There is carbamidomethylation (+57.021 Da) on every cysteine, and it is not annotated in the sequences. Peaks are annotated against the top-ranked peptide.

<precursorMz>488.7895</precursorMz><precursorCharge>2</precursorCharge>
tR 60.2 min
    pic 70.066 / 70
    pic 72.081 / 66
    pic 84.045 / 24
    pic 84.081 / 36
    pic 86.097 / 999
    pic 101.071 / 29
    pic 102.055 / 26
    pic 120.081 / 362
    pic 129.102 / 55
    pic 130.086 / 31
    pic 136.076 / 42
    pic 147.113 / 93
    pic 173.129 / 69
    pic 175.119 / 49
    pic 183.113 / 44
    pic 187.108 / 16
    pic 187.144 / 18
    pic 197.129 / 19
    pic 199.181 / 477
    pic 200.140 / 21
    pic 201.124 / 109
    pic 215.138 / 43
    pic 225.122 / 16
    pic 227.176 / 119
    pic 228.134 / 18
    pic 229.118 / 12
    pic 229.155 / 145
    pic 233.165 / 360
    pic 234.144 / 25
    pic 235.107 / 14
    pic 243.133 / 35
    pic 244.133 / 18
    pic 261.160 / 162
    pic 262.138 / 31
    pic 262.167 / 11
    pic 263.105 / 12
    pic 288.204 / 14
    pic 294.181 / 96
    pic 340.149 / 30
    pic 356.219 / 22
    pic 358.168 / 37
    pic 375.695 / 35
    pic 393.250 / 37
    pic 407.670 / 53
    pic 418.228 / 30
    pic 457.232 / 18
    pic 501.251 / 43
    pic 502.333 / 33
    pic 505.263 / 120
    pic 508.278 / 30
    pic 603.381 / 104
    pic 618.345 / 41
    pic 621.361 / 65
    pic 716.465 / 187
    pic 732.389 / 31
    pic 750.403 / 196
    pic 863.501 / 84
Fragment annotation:
ion	m/z
y1	147.113
y2	294.181
y3	393.250
y4	508.278
y5	621.361
y6	750.403
b2	227.176
b3	356.219
y1-H2O	129.102
y1-NH3	130.086
y6-H2O	732.389
a2	199.181
internal LD-CO	201.124
internal LE-CO	215.138
internal LE-H2O	225.122
internal LD	229.118
internal LE	243.133
internal ELDV	457.232
Imm-V	72.081
Imm-E-H2O	84.045
Imm-K-NH3	84.081
Imm-L/I	86.097
Imm-E	102.055
Imm-F	120.081
Leading candidate: LLELDVFK
Match probability: 0.99
Modifications: none
Intensity explained: 60%
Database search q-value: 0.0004
Species: Psylliodes chrysocephalus

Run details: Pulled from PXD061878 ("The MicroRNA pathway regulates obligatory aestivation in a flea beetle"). Organism of origin: Psylliodes chrysocephalus. Sample details: material: whole body, adult females (pool of 4). The digesting enzyme was trypsin. Mass spectrometer Q Exactive, fragmentation HCD.